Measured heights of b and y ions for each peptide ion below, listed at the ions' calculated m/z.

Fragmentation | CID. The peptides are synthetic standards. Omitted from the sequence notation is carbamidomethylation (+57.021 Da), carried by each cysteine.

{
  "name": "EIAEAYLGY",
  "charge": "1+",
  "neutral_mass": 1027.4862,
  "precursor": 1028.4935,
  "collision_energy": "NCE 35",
  "msms": [[443.214, 20, "b4"], [514.251, 70, "b5"], [515.250, 50, "y4"], [586.287, 40, "y5"], [677.314, 540, "b6"], [715.330, 60, "y6"], [786.367, 60, "y7"], [790.398, 1000, "b7"], [847.420, 580, "b8"]]
}

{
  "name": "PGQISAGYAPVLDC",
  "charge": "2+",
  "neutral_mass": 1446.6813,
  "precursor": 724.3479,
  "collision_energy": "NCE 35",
  "msms": [[283.140, 45, "b3"], [294.075, 114, "y2"], [396.224, 91, "b4"], [407.159, 114, "y3"], [483.256, 45, "b5"], [506.228, 45, "y4"], [554.293, 114, "b6"], [603.281, 1000, "y5"], [611.315, 91, "b7"], [674.318, 932, "y6"], [774.378, 909, "b8"], [837.381, 318, "y7"], [845.415, 932, "b9"], [894.403, 250, "y8"], [942.468, 45, "b10"], [965.440, 91, "y9"], [1041.536, 250, "b11"], [1052.472, 205, "y10"], [1154.620, 273, "b12"], [1165.556, 23, "y11"], [1269.647, 818, "b13"]]
}

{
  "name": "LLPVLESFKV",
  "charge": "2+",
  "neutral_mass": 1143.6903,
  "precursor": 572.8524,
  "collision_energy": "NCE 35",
  "msms": [[227.175, 70, "b2"], [423.297, 10, "b4"], [459.768, 1000, "y8++"], [480.282, 30, "y4"], [514.313, 50, "b9++"], [516.310, 40, "y9++"], [536.381, 50, "b5"], [609.324, 20, "y5"], [665.423, 160, "b6"], [722.408, 10, "y6"], [899.524, 30, "b8"], [918.529, 340, "y8"], [1027.619, 50, "b9"]]
}

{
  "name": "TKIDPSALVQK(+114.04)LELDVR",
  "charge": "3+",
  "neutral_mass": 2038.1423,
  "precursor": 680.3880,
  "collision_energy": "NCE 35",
  "msms": [[230.150, 110, "b2"], [274.187, 200, "y2"], [343.234, 90, "b3"], [357.195, 30, "b7++"], [389.214, 170, "y3"], [413.737, 50, "b8++"], [458.261, 280, "b4"], [463.271, 40, "b9++"], [493.785, 140, "y7++"], [502.298, 250, "y4"], [527.301, 30, "b10++"], [555.314, 30, "b5"], [557.814, 220, "y8++"], [607.349, 190, "y9++"], [631.341, 490, "y5"], [642.346, 340, "b6"], [648.370, 250, "b11++"], [663.891, 50, "y10++"], [699.409, 30, "y11++"], [704.912, 170, "b12++"], [713.383, 130, "b7"], [742.925, 30, "y12++"], [744.425, 420, "y6"], [769.433, 170, "b13++"], [791.452, 1000, "y13++"], [825.975, 100, "b14++"], [826.467, 320, "b8"], [848.965, 330, "y14++"], [883.488, 240, "b15++"], [905.507, 540, "y15++"], [925.535, 230, "b9"], [933.023, 110, "b16++"], [986.563, 140, "y7"], [1053.594, 120, "b10"], [1114.621, 100, "y8"], [1213.690, 40, "y9"], [1326.774, 10, "y10"]]
}

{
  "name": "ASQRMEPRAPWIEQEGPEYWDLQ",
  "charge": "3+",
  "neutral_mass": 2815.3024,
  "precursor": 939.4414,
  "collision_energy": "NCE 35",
  "msms": [[375.187, 30, "y3"], [478.740, 30, "b8++"], [514.259, 40, "b9++"], [561.267, 80, "y4"], [562.785, 30, "b10++"], [655.825, 130, "b11++"], [703.319, 80, "b6"], [712.367, 270, "b12++"], [724.330, 60, "y5"], [776.888, 300, "b13++"], [800.372, 30, "b7"], [840.917, 240, "b14++"], [853.373, 220, "y6"], [905.439, 590, "b15++"], [950.425, 40, "y7"], [956.473, 10, "b8"], [982.476, 20, "b17++"], [1007.447, 190, "y8"], [1027.510, 10, "b9"], [1046.997, 330, "b18++"], [1057.503, 90, "y17++"], [1122.024, 60, "y18++"], [1128.529, 600, "b19++"], [1136.490, 80, "y9"], [1187.544, 20, "y19++"], [1221.568, 560, "b20++"], [1264.548, 70, "y10"], [1265.595, 30, "y20++"], [1279.082, 710, "b21++"], [1329.624, 10, "y21++"], [1335.624, 1000, "b22++"], [1393.591, 70, "y11"], [1506.675, 20, "y12"], [1789.807, 10, "y14"]]
}

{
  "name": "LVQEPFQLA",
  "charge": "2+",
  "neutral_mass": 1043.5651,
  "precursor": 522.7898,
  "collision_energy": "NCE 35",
  "msms": [[203.139, 150, "y2"], [213.160, 420, "b2"], [331.198, 80, "y3"], [341.218, 70, "b3"], [470.261, 530, "b4"], [478.266, 1000, "y4"], [567.314, 120, "b5"], [575.319, 570, "y5"], [704.361, 90, "y6"], [714.382, 110, "b6"], [832.420, 390, "y7"], [842.441, 420, "b7"], [955.525, 50, "b8"]]
}